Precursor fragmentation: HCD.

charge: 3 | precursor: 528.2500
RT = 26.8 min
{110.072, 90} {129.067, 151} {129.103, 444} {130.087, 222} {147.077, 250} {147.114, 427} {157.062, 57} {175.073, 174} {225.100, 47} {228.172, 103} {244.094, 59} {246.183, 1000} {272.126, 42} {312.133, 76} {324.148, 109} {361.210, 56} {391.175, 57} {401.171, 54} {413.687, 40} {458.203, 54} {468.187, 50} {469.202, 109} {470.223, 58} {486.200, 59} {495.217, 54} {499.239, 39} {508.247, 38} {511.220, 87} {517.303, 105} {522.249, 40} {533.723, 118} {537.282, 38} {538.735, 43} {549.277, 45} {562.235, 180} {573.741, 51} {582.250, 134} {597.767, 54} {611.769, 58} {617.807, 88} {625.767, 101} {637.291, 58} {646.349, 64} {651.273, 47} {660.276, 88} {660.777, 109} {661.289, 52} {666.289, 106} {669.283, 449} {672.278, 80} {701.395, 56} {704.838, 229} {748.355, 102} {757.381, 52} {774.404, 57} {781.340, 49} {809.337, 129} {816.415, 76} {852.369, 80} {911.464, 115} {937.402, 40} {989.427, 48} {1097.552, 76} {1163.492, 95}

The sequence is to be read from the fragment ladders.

The 3+ precursor ion, m/z 528.2500, has neutral mass 1581.728 Da.

y ladder as read from the C-terminus, with water plus a proton (19.018) as the base:
y1 147.114: +128.096 = K
y2 246.183: +99.069 = V
y3 361.210: +115.027 = D
y(n) 517.303: +156.093 = possibly R, or G + V
y(n) 646.349: +129.046 = E
y(n) 774.404: +128.055 = Q
y(n) 911.464: +137.060 = H
y(n) 1097.552: +186.088 = W
Delta (MH+ - last y): 485.18 = an unresolved gap

With a proton (1.007) as the starting point, the b ladder from the N-terminus reads:
b2 175.073: +174.066 = possibly S + S
b(n) 486.200: +311.127 = an unresolved gap
b(n) 672.278: +186.078 = W
b(n) 809.337: +137.059 = H
b(n) 937.402: +128.065 = Q

These singly charged ions give only part of the sequence: <gap 174.066><gap 311.127>WHQE<gap 156.093>DVK.

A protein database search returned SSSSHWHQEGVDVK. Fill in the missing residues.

174.066 Da is SS, whose residues add up to 174.064.
311.127 Da is SSH, whose residues add up to 311.123.
156.093 Da is GV, whose residues add up to 156.090.
Its calculated mass is 1581.717 Da, and the precursor gives 1581.728.

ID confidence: almost certain, 99%
Peaks accounted for: 110.07 is Imm-H, 129.10 is y1-18, 130.09 is y1-17, 147.08 is a2, 147.11 is y1, 157.06 is b2-18, 175.07 is b2, 225.10 is int(SH), 228.17 is y2-18, 244.09 is b3-18, 246.18 is y2, 272.13 is int(GVD), 312.13 is int(SSH), 324.15 is int(HW), 361.21 is y3, 401.17 is int(EGVD), 458.20 is a5, 468.19 is b5-18, 469.20 is b8^2+, 486.20 is b5, 499.24 is y13^3+, 517.30 is y5, 522.25 is p-18^3+, 533.72 is b9^2+, 549.28 is y9^2+, 562.24 is b10^2+, 611.77 is b11^2+, 617.81 is y10^2+, 646.35 is y6, 660.28 is b12-18^2+, 660.78 is b12-17^2+, 669.28 is b12^2+, 672.28 is b6, 704.84 is y12^2+, 748.36 is y13^2+, 757.38 is y7-17, 774.40 is y7, 781.34 is a7, 809.34 is b7, 911.46 is y8, 937.40 is b8, 1097.55 is y9